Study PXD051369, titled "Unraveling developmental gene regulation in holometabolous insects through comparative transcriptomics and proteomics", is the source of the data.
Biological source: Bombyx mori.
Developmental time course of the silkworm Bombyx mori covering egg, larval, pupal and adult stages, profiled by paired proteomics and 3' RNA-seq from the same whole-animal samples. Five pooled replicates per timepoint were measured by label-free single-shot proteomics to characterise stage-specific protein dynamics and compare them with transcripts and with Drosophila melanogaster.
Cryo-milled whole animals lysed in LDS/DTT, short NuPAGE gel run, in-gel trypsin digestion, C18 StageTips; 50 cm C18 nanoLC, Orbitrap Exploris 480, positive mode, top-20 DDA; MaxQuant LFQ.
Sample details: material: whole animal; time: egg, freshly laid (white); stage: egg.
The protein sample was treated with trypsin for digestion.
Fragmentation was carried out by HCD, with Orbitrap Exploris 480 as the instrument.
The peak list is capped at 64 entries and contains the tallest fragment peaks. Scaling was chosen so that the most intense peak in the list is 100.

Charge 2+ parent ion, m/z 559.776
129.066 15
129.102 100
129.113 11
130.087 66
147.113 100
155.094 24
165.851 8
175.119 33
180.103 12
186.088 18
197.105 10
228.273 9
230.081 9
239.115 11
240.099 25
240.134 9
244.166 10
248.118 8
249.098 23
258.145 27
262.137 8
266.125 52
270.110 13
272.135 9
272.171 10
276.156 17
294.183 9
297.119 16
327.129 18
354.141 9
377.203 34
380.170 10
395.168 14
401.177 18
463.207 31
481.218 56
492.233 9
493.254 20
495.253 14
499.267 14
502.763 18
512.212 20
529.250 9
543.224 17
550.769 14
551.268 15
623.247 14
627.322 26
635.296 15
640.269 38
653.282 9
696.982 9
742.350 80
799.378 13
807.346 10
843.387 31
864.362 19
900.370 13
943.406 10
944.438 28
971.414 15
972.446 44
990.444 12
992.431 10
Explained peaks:
147.113	y_1
129.102	y_1-H2O
742.350	b_6
130.087	y_1-NH3
972.446	b_8
377.203	y_3
843.387	b_7
258.145	y_2-H2O
627.322	b_5
493.254	y_8-H2O^2+
276.156	y_2
551.268	prec-NH3^2+
550.769	prec-H2O^2+
499.267	b_4
129.113	imm(R)
492.233	y_4
272.135	b_2
Rank 1: DRNLQDTEK
Probability correct: 0.99
Also possible: none
Calculated monoisotopic mass: 1117.5364 Da
Intensity explained: 44%
Bonds covered: 6 of 8
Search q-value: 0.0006
Protein: Lysosomal thiol reductase IP30 (692888, A0A8R2G8H0)
Location: 117-125
Order not fixed by the main ion series: D1-R2, N3-L4